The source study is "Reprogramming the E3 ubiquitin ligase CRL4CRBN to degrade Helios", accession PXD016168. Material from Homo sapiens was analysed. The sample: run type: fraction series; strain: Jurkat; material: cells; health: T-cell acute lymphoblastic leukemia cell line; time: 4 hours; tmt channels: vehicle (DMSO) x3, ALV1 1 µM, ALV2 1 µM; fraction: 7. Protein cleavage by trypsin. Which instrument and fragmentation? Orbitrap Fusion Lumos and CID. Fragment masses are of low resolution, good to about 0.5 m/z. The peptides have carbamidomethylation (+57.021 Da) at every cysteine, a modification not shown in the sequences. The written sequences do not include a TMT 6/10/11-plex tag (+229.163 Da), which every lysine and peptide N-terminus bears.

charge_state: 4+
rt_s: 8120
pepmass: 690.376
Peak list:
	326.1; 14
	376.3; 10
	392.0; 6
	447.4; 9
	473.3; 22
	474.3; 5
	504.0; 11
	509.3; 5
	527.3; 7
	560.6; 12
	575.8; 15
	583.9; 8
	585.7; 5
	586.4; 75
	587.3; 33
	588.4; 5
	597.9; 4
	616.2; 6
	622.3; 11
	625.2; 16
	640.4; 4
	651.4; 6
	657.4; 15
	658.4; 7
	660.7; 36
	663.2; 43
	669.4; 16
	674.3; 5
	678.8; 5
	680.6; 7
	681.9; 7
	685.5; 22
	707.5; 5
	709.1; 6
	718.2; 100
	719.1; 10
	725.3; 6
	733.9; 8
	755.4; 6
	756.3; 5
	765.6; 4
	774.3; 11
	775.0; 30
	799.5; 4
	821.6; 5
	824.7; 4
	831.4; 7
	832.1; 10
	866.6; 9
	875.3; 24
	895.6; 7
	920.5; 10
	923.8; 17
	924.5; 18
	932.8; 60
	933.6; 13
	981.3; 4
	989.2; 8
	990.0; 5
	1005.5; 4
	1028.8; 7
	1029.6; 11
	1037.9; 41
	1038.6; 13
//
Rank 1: NEIVPIDSNLDAEILQDHHK
Confidence in the match: very high, 99%
Not ruled out: -
Modified residues: only the fixed ones
Calculated monoisotopic mass: 2757.4703 Da
Explained intensity: 62%
Cleavages seen: 15 of 19
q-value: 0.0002
From protein: Nesprin-1 (SYNE1, Q8NF91)
Protein positions: 8574-8593
Organism: Homo sapiens
Residues the ladder does not order: N1-E2, Q16-H19
What each peak is: 376.3 (y1) | 447.4 (y5++) | 473.3 (b2) | 474.3 (b2 isotope) | 504.0 (y6++) | 560.6 (y7++) | 583.9 (y13+++) | 586.4 (b3) | 587.3 (b3 isotope) | 622.3 (y14+++) | 625.2 (y8++) | 660.7 (y9++) | 663.2 (b10++) | 685.5 (b4) | 718.2 (y10++) | 774.3 (y11++) | 831.4 (y12++) | 875.3 (y13++) | 895.6 (b6) | 932.8 (y14++) | 989.2 (y15++) | 1037.9 (y16++)